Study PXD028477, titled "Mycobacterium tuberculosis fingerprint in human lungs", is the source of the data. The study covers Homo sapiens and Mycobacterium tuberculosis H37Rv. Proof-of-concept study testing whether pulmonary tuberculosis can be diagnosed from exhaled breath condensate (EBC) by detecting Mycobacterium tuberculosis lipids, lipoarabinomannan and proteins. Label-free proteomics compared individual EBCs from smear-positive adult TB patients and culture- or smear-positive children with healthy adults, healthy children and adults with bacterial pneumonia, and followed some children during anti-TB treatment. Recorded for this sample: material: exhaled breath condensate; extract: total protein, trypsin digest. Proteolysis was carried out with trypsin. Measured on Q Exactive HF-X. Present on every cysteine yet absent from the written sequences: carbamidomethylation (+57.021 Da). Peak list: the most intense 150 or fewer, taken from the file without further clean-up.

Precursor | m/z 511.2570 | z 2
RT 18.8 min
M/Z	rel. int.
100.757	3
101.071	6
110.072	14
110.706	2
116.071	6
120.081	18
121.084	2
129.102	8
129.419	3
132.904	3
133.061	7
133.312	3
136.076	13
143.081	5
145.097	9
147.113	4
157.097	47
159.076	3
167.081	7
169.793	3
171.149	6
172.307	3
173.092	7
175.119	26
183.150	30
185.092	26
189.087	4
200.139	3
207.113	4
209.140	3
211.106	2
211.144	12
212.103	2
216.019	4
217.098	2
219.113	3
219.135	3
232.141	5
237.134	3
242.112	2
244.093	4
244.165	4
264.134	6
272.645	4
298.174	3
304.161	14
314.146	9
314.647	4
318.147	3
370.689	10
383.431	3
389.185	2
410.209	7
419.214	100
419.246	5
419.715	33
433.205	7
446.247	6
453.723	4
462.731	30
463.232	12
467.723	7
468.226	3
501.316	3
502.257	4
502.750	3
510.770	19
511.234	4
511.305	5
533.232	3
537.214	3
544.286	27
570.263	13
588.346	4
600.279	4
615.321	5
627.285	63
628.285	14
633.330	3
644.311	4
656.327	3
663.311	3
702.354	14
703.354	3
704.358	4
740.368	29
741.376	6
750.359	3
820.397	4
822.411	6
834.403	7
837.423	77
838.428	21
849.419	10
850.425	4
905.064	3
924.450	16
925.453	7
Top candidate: PSPLGHEER (almost certain, 99%)
Monoisotopic mass: 1020.4989 Da | Share of listed intensity explained: 66% | Backbone bonds with an ion: 8 of 8 | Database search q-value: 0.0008 | Protein match: Probable multifunctional mycocerosic acid synthase membrane-associated Mas (mas, I6Y231) | Protein positions: 1401-1409 | Species: Mycobacterium tuberculosis | Observed mass: 1020.499 Da | Cleavage: one end was not made by the enzyme | Order not shown by the fragments: none
Fragment annotation: 419.214 y7++, 837.423 y7+, 627.285 y5+, 157.097 a2+, 419.715 y7++ isotope, 462.731 y8++, 183.150 internal PL-CO, 740.368 y6+, 185.092 b2+, 175.119 y1+, 838.428 y7+ isotope, 924.450 y8+, 110.072 H immonium, 304.161 y2+, 628.285 y5+ isotope, 570.263 y4+, 463.232 y8++ isotope, 211.144 internal PL, 370.689 y6++, 314.146 y5++, 167.081 b2-H2O+, 925.453 y8+ isotope, 433.205 y3+, 410.209 y7-H2O++, 741.376 y6+ isotope, 264.134 b3-H2O+, 453.723 y8-H2O++, 502.257 precursor-H2O++, 820.397 y7-NH3+, 314.647 y5++ isotope, 663.311 internal PLGHEE, 298.174 internal SPL